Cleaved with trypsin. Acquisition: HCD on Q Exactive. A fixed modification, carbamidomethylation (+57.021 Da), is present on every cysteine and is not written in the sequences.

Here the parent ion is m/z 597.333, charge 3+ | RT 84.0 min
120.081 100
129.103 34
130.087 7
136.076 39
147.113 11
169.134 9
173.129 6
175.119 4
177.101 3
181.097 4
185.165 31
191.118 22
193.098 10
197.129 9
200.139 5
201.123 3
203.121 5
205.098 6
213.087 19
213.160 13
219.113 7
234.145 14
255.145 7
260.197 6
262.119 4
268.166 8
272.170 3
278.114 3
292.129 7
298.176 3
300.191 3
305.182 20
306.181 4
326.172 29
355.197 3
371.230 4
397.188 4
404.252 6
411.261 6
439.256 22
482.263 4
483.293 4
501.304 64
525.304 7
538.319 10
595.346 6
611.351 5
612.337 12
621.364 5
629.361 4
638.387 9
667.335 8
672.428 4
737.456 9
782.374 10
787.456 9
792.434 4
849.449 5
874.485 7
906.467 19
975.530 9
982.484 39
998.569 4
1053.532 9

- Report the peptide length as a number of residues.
  Number of residues: 17.

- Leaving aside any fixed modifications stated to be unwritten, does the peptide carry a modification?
  No reportable modification.

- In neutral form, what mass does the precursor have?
  It comes to 1788.977 Da, via (m/z − 1.00728) × 3.

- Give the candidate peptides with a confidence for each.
  AKPDIIVFGGYQPVASK
Match confidence: very strong, 99%

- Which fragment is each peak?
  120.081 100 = imm. F
129.103 34 = y1-H2O
130.087 7 = y1-NH3
136.076 39 = imm. Y
147.113 11 = y1
169.134 9 = int PV-CO
173.129 6 = none
175.119 4 = none
177.101 3 = int FG-CO
181.097 4 = none
185.165 31 = int IV-CO
191.118 22 = none
193.098 10 = none
197.129 9 = int PV
200.139 5 = b2
201.123 3 = none
203.121 5 = none
205.098 6 = int FG
213.087 19 = int PD
213.160 13 = int IV
219.113 7 = none
234.145 14 = y2
255.145 7 = none
260.197 6 = none
262.119 4 = int FGG
268.166 8 = int PVA
272.170 3 = none
278.114 3 = int GGY
292.129 7 = int YQ
298.176 3 = none
300.191 3 = none
305.182 20 = y3
306.181 4 = y6-H2O++
326.172 29 = int PDI
355.197 3 = int PVAS
371.230 4 = none
397.188 4 = none
404.252 6 = y4
411.261 6 = none
439.256 22 = int PDII
482.263 4 = none
483.293 4 = y5-H2O
501.304 64 = y5
525.304 7 = b5
538.319 10 = none
595.346 6 = none
611.351 5 = y6-H2O
612.337 12 = y6-NH3
621.364 5 = b6-NH3
629.361 4 = y6
638.387 9 = b6
667.335 8 = none
672.428 4 = none
737.456 9 = b7
782.374 10 = none
787.456 9 = none
792.434 4 = y7
849.449 5 = y8
874.485 7 = none
906.467 19 = y9
975.530 9 = none
982.484 39 = none
998.569 4 = b10
1053.532 9 = y10

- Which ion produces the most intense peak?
  At m/z 120.081 the ion is imm. F, which denotes the immonium ion of phenylalanine.

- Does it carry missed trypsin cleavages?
  No.

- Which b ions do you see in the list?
  b2, b5, b6, b7 and b10.

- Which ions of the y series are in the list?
  y1, y2, y3, y4, y5, y6, y7, y8, y9 and y10.